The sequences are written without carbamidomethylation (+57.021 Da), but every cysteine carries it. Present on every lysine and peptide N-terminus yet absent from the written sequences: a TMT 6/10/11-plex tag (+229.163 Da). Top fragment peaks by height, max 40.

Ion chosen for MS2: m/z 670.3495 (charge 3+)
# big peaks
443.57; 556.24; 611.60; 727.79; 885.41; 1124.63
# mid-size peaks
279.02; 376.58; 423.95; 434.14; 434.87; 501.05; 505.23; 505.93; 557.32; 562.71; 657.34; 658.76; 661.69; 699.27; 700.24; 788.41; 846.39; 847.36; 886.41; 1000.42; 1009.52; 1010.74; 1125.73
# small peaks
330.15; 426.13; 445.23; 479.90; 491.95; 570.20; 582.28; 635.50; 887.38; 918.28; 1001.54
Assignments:
434.14 → y8-H2O++
443.57 → y8++
501.05 → y9++
505.23 → b6++
556.24 → y5
557.32 → y5 13C
562.71 → b7++
570.20 → b3
582.28 → y10++
611.60 → b8++
657.34 → y6
699.27 → b4
700.24 → b4 13C
727.79 → b10++
788.41 → y7
846.39 → b5
847.36 → b5 13C
885.41 → y8
1000.42 → y9
1001.54 → y9 13C
1009.52 → b6
1124.63 → b7
1125.73 → b7 13C
Proposed sequence: IVQEFYDPMTPVNAR
Confidence in the match: very high, 99%
Calculated monoisotopic mass: 2008.0291 Da
Matched intensity: 77%
Bonds covered: 8 of 14
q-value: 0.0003
Protein: Claudin-1 (CLDN1, O95832)
Protein positions: 144-158
Species: Homo sapiens
Order not fixed by the main ion series: I1-Q3, P11-R15

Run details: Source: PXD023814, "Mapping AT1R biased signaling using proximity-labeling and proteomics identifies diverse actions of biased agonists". The origin of the sample is Homo sapiens. Sample details: material: cells (streptavidin-enriched proximity-labeled proteins); genotype: doxycycline-inducible AT1R-APEX overexpression; extract: biotin-streptavidin enrichment; method: TMT multiplexed labeling, Orbitrap. The protease here was trypsin. The technique used to fragment the peptides was CID. MS2 resolution: low (0.5 m/z tolerance).